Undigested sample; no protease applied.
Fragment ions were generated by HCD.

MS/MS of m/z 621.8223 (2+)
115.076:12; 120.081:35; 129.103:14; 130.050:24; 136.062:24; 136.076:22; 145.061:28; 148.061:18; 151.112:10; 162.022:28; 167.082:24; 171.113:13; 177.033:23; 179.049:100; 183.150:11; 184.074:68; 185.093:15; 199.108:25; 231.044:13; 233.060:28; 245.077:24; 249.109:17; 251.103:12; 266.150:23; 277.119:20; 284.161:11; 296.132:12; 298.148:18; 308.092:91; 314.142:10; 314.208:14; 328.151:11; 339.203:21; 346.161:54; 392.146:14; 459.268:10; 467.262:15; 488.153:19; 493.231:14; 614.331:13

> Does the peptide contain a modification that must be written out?
No.

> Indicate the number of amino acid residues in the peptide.
A total of 11 residues.

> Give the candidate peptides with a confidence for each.
1. PSVPIQQFPTE | 0.99

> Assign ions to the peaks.
120.08 is immonium F, 130.05 is y1-H2O, 148.06 is y1, 167.08 is b2-H2O, 185.09 is b2, 249.11 is y2, 266.15 is b3-H2O, 284.16 is b3, 328.15 is y3-H2O, 339.20 is internal-PIQ, 346.16 is y3, 467.26 is internal-PIQQ, 493.23 is y4, 614.33 is internal-PIQQF